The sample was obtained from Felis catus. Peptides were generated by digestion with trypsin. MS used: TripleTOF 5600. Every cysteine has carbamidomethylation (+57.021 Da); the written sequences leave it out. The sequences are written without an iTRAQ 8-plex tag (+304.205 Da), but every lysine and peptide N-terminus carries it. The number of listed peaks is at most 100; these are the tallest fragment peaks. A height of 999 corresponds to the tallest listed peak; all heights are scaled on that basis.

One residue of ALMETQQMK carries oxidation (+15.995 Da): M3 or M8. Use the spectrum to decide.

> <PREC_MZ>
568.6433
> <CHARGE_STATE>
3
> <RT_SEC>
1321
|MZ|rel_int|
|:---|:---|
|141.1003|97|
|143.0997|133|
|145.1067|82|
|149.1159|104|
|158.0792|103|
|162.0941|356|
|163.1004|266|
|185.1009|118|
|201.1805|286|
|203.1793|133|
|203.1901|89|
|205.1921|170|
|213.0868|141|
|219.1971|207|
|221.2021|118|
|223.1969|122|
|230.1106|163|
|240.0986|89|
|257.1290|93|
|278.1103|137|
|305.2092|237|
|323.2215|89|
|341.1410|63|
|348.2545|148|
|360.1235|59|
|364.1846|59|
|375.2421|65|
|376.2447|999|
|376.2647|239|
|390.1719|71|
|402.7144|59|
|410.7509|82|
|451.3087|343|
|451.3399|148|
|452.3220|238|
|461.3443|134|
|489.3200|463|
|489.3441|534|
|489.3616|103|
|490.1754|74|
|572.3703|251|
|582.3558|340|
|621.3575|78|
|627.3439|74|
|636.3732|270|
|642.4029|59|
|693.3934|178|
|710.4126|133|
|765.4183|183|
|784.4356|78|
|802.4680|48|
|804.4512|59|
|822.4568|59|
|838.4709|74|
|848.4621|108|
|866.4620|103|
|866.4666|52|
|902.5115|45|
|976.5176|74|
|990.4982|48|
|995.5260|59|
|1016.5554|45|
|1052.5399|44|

The fragment evidence, y2 at 582.3558, b3 at 636.3732 and b4 at 765.4183, agrees with M3 but not with M8. With the modification at M3, the peptide reads ALM[+15.9949]ETQQMK.

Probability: 99%
Explained peaks:
305.2092	intact tag
348.2545	a1
376.2447	b1
461.3443	a2
572.3703	b3-CH4SO
582.3558	y2
636.3732	b3
693.3934	y3-NH3
710.4126	y3
765.4183	b4
838.4709	y4
848.4621	b5-H2O
866.4620	b5
976.5176	b6-H2O